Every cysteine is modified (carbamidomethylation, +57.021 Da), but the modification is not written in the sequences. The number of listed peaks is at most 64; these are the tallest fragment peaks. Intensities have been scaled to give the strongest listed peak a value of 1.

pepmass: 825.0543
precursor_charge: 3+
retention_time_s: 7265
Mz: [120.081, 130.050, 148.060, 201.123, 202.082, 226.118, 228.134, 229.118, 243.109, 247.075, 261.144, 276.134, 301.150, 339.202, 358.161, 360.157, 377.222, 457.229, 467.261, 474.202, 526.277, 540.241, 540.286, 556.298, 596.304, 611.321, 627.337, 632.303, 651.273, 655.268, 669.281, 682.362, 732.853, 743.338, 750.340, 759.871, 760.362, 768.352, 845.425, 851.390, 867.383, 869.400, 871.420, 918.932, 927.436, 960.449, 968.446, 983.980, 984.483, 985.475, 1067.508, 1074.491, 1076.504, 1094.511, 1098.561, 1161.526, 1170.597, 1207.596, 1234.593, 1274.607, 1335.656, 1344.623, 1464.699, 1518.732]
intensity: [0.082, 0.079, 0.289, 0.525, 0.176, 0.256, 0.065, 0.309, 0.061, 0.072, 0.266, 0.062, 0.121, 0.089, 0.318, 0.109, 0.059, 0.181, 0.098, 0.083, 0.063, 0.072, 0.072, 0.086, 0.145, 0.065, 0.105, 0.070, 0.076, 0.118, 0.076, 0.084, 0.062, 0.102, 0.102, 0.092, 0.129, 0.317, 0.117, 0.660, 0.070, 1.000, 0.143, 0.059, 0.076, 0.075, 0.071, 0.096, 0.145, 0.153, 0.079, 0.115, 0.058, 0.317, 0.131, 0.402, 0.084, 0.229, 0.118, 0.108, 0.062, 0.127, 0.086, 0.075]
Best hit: TVSHDDLTPQIQEFQNLMDLE [99%]
Molecular formula: C106H165N27O39S
Calculated mass: 2472.1479 Da
Share of listed intensity explained: 65%
Bond coverage: 13 of 20
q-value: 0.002
From protein: Shugoshin (SGO1, Q08490)
Position in protein: 16-36
Order not shown by the fragments: T1-V2, S3-D5, P9-Q10, F14-N16, M18-D19
Assigned peaks: 120.081 = imm. F, 130.050 = y1-H2O, 148.060 = y1, 201.123 = b2, 226.118 = int(PQ), 228.134 = int(NL), 229.118 = int(DL), 243.109 = int(QN), 247.075 = int(MD), 261.144 = y2, 276.134 = int(FQ), 339.202 = int(PQI), 358.161 = y3-H2O, 360.157 = int(LMD), 467.261 = int(PQIQ), 474.202 = int(NLMD), 540.241 = b5, 596.304 = int(PQIQE), 655.268 = b6, 732.853 = b13^2, 750.340 = b7-H2O, 768.352 = b7, 851.390 = b8-H2O, 869.400 = b8, 918.932 = b16-NH3^2, 927.436 = b16^2, 983.980 = b17^2, 984.483 = b17^2 isotope, 1076.504 = b10-H2O, 1094.511 = b10, 1207.596 = b11, 1335.656 = b12, 1464.699 = b13

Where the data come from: In terms of species, the sample is from Saccharomyces cerevisiae. Purified proteins crosslinked with BS3 (or EDC/NHS), resolved by SDS-PAGE, bands reduced, alkylated, digested with GluC plus trypsin or trypsin only; EASY-Spray 50 cm C18 nanoLC, Orbitrap Fusion Lumos, high/high MS and MS2 in Orbitrap. The sample: material: recombinant full-length Sgo1 with condensin holo-complex; treatment: BS3 crosslinking; extract: gel band, GluC then trypsin digest. The protease used was trypsin. Source instrument: Orbitrap Fusion Lumos.